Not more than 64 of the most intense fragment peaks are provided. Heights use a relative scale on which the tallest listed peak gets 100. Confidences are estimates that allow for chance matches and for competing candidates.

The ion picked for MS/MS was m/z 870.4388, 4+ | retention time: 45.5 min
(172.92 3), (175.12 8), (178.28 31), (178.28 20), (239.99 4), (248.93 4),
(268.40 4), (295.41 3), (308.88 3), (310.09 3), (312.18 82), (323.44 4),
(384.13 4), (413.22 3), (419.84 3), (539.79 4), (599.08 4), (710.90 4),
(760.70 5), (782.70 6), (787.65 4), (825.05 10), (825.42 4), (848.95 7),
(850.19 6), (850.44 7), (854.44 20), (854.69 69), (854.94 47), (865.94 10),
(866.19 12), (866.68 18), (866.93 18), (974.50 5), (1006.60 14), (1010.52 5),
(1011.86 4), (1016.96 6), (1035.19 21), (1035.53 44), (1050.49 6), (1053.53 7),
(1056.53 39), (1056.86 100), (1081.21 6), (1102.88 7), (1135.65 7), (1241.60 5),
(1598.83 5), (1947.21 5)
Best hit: IQLRPVAIDEERFENRPM[Oxidation]MYIALSYDHR (confidence 0.45) / IQLRPVAIDEERFENRPMM[Oxidation]YIALSYDHR (confidence 0.40)
The peaks do not settle the modification site.
Organism: Bacillus subtilis
Measured neutral mass: 3477.726 Da
Assigned peaks, taking the likeliest candidate:
(172.92 3) "?", (175.12 8) "y1+", (178.28 31) "?", (178.28 20) "?", (239.99 4) "?", (248.93 4) "?",
(268.40 4) "?", (295.41 3) "?", (308.88 3) "?", (310.09 3) "?", (312.18 82) "y2+", (323.44 4) "?",
(384.13 4) "?", (413.22 3) "?", (419.84 3) "?", (539.79 4) "?", (599.08 4) "?", (710.90 4) "b12++",
(760.70 5) "?", (782.70 6) "?", (787.65 4) "?", (825.05 10) "y19+++", (825.42 4) "?", (848.95 7) "b14++",
(850.19 6) "?", (850.44 7) "?", (854.44 20) "precursor-CH4SO++++", (854.69 69) "precursor-CH4SO++++ M+1", (854.94 47) "precursor-CH4SO++++ M+2", (865.94 10) "precursor-H2O++++",
(866.19 12) "precursor-NH3++++", (866.68 18) "?", (866.93 18) "?", (974.50 5) "y8+", (1006.60 14) "b9+", (1010.52 5) "?",
(1011.86 4) "?", (1016.96 6) "?", (1035.19 21) "?", (1035.53 44) "?", (1050.49 6) "?", (1053.53 7) "?",
(1056.53 39) "b26+++", (1056.86 100) "b26+++ M+1", (1081.21 6) "?", (1102.88 7) "?", (1135.65 7) "b10+", (1241.60 5) "?",
(1598.83 5) "?", (1947.21 5) "?"

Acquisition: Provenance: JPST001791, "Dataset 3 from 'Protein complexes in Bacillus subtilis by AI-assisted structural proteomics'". Species: Bacillus subtilis subsp. subtilis str. 168. Conditions of this sample: strain: 168; material: cells, soluble proteome; treatment: in-cell crosslinking with DSSO; extract: crosslinked peptides enriched by cation exchange and size exclusion chromatography. Proteolysis was carried out with trypsin. Measured on Orbitrap Fusion Lumos.